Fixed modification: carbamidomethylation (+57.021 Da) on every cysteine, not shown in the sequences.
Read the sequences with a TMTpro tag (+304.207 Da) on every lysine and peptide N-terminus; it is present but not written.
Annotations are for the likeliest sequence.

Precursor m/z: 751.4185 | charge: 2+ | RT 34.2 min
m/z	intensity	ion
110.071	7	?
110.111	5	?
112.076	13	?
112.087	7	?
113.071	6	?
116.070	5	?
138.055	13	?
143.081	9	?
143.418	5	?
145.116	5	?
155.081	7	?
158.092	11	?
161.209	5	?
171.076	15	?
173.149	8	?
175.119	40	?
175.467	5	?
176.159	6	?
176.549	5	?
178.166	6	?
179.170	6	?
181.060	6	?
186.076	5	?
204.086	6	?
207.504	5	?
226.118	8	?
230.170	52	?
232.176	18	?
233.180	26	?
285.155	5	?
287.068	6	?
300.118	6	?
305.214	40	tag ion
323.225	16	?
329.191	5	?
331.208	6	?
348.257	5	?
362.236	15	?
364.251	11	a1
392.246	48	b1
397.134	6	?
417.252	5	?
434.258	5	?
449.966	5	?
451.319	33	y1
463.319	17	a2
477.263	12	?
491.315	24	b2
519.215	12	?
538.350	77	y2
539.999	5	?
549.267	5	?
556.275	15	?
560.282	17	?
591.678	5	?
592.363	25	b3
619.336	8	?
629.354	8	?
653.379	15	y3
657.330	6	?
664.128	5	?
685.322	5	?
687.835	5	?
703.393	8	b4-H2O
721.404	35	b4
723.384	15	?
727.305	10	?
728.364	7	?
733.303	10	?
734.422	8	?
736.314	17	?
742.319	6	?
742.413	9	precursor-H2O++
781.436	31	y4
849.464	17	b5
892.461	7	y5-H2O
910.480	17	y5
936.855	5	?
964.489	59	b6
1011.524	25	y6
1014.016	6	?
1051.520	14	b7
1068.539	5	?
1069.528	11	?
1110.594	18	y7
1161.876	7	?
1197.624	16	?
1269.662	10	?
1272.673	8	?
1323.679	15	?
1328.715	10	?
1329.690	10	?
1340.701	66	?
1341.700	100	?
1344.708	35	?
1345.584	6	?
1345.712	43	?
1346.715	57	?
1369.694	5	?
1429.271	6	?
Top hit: SVTEQDSK
Confidence: very strong
Calculated mass: 1500.8281 Da
Intensity explained: 35%
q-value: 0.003
Cleavage: one end was not made by the enzyme
Residues the ladder does not order: none

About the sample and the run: Sample from Homo sapiens. Cleaved with trypsin. The peptide ions were fragmented by HCD; the mass spectrometer was Orbitrap Exploris 480.